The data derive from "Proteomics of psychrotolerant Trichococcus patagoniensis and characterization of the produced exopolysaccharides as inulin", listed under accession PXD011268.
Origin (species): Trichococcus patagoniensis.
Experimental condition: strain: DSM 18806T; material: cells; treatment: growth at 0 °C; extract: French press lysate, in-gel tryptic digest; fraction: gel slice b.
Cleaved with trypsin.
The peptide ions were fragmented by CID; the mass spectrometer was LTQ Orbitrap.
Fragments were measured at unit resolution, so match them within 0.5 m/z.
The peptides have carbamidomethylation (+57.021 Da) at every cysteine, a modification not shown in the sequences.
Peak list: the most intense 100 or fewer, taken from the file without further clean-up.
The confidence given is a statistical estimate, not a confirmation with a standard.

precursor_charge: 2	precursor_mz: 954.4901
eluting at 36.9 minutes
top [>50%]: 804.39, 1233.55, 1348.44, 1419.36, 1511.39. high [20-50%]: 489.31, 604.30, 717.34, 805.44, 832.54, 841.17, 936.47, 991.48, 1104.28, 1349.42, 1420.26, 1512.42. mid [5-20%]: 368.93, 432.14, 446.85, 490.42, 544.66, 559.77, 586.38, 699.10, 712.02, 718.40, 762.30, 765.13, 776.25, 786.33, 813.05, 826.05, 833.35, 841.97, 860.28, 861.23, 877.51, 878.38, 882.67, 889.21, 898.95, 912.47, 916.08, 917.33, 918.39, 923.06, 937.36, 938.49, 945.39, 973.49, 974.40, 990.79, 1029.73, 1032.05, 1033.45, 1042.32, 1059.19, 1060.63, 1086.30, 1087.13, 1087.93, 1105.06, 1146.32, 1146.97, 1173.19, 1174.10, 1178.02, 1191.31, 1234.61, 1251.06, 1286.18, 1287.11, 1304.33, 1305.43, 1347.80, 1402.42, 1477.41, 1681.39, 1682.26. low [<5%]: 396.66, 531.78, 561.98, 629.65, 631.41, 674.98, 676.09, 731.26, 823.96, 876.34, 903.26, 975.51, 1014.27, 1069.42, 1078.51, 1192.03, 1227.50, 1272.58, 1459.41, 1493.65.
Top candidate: LIGLYDSNDISLDGPTSK
Posterior probability: 0.99
Close rivals: -
Elemental formula: C83H134N20O31
Calculated monoisotopic mass: 1906.9524 Da
Mass error: +6.9 ppm
Share of listed intensity explained: 61%
Bonds covered: 13 of 17
Residues the ladder does not order: P15-K18
Ion assignments: y4+ at 432.14 | y5+ at 489.31 | y5+ M+1 at 490.42 | y6+ at 604.30 | y7+ at 717.34 | y7+ M+1 at 718.40 | b7+ at 762.30 | y8-H2O+ at 786.33 | y8+ at 804.39 | y8+ M+1 at 805.44 | y15++ at 813.05 | y16++ at 841.17 | b8+ at 876.34 | y9+ at 917.33 | precursor-H2O++ at 945.39 | b9-NH3+ at 974.40 | b9+ at 991.48 | y10-H2O+ at 1014.27 | b10-H2O+ at 1086.30 | b10+ at 1104.28 | y11+ at 1146.32 | b11+ at 1191.31 | y12+ at 1233.55 | y12+ M+1 at 1234.61 | b12+ at 1304.33 | b12+ M+1 at 1305.43 | y13+ at 1348.44 | y13+ M+1 at 1349.42 | b13-NH3+ at 1402.42 | b13+ at 1419.36 | b13+ M+1 at 1420.26 | b14-NH3+ at 1459.41 | y14-H2O+ at 1493.65 | y14+ at 1511.39 | y14+ M+1 at 1512.42